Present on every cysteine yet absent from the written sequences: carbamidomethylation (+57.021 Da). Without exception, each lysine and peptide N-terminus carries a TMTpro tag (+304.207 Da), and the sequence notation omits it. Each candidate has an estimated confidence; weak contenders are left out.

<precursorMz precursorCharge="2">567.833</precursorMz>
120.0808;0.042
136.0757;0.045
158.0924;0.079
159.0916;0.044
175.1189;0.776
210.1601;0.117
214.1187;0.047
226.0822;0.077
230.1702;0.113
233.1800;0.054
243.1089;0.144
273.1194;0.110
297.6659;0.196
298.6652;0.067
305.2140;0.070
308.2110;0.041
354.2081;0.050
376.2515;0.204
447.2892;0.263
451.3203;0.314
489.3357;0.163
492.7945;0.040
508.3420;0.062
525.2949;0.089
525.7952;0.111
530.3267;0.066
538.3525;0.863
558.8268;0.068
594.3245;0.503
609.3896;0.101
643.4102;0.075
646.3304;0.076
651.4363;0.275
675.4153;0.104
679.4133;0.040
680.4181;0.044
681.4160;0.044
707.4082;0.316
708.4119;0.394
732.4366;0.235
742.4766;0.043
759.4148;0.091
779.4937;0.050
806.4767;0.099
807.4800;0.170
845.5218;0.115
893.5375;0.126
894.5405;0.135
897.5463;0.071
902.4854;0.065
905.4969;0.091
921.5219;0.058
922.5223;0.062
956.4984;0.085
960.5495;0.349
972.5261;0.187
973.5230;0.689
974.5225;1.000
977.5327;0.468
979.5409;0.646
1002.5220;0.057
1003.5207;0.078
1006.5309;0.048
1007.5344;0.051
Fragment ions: 175.1189 (y1), 646.3304 (y5), 759.4148 (y6), 376.2515 (b1), 489.3357 (b2), 675.4153 (b3), 732.4366 (b4), 845.5218 (b5), 960.5495 (b6), 158.0924 (y1-17), 273.1194 (y2-17), 558.8268 (precursor-18^2+), 159.0916 (Imm-W), 305.2140 (cleaved tag)
What it could be:
#1 ALWGLDR, probability 99%
Mods: only the fixed ones
Calculated monoisotopic mass: 1133.6518 Da
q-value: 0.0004
Observed mass: 1133.651 Da
Cleavage: one end was not made by the enzyme

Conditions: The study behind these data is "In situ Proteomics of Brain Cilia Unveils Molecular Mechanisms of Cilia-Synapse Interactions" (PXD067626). The sample was obtained from Mus musculus. Sample details: extract: streptavidin-enriched biotinylated proteins; fraction: fraction 9. The proteins were cleaved with trypsin. Fragmentation used: HCD.